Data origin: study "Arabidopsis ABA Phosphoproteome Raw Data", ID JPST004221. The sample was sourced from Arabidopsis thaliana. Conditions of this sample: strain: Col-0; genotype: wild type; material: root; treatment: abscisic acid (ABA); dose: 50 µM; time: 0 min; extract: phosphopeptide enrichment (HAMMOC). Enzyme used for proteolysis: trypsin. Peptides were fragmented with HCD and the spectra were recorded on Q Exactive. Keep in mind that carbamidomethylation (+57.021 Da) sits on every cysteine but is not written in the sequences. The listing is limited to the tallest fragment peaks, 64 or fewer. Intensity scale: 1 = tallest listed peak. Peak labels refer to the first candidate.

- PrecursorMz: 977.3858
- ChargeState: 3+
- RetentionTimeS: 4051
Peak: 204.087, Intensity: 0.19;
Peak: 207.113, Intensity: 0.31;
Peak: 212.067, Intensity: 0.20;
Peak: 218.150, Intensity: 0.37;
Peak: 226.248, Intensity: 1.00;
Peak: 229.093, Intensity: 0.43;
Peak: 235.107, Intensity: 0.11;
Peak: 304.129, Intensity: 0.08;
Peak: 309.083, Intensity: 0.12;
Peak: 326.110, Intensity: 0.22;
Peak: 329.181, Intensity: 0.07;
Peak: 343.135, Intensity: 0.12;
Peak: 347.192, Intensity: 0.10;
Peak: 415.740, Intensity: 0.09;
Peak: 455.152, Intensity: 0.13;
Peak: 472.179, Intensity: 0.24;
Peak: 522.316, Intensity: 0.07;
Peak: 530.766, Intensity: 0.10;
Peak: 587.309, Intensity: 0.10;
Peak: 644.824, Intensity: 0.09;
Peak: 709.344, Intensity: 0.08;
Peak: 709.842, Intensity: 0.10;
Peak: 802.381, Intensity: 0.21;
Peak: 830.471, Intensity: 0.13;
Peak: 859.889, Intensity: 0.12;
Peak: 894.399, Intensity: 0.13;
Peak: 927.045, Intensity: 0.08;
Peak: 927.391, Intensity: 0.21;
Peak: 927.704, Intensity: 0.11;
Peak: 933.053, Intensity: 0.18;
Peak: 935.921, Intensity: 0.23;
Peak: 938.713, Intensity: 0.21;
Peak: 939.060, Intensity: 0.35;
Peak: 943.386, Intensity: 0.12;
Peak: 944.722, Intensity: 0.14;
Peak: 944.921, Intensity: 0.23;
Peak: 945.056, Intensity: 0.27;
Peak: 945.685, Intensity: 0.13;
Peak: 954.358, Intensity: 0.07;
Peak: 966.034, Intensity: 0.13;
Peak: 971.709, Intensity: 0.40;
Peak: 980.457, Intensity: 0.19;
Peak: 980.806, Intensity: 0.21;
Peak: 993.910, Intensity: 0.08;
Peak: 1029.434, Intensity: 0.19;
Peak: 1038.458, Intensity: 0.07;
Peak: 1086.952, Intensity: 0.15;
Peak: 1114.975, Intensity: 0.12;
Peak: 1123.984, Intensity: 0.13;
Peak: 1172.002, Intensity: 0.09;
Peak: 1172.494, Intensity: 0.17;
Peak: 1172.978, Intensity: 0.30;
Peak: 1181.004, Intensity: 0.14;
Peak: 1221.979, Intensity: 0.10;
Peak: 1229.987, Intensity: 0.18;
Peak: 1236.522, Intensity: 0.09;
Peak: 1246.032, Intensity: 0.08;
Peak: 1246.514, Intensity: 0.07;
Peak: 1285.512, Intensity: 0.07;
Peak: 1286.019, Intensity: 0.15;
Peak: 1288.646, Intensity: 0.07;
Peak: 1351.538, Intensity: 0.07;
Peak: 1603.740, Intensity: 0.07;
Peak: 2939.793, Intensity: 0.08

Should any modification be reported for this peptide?
Yes, it has phosphorylation on S11.

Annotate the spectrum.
{"218.150": "y2 +AK", "347.192": "y3 +E", "830.471": "y7", "415.740": "y7 2+", "530.766": "y9 2+ +DD", "587.309": "y10 2+ +L", "1288.646": "y11 +D", "644.824": "y11 2+", "709.344": "y12 2+ +E", "1603.740": "y14 +GE", "802.381": "y14 2+", "859.889": "y15 2+ +D", "943.386": "y16 2+ +S[Phospho]", "993.910": "y17 2+ +T", "1029.434": "y18 2+ +A", "1086.952": "y19 2+ +D", "1172.978": "y21 2+ +GD", "1229.987": "y22 2+ +N", "1351.538": "y24 2+ +NE", "229.093": "b2 +NN", "343.135": "b3 +N", "472.179": "b4 +E", "329.181": "y3-H2O", "894.399": "y16-H3PO4 2+", "944.921": "y17-H3PO4 2+", "1123.984": "y21-H3PO4 2+", "1181.004": "y22-H3PO4 2+", "1285.512": "y23-H2O 2+", "212.067": "b2-NH3", "326.110": "b3-NH3", "455.152": "b4-NH3", "944.722": "p-H3PO4 3+", "971.709": "p-NH3 3+", "709.842": "y12 2+ M+1", "945.056": "p-H3PO4 3+ M+1", "1286.019": "y23-H2O 2+ M+1"}

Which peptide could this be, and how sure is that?
NNNENGDDATS[Phospho]DGEEDLDDLRVDEAK
Reliability: 98%

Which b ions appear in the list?
b2, b3 and b4.

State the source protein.
Pre-mRNA-splicing factor SLU7-B (SMP2, O23174), residues 183 to 208 (shared; other genes: 1).

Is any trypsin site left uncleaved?
1 skipped, after R21.

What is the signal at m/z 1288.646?
m/z 1288.646 is assigned as y11, that is, the last 11 residues (DLDDLRVDEAK), charge 1+.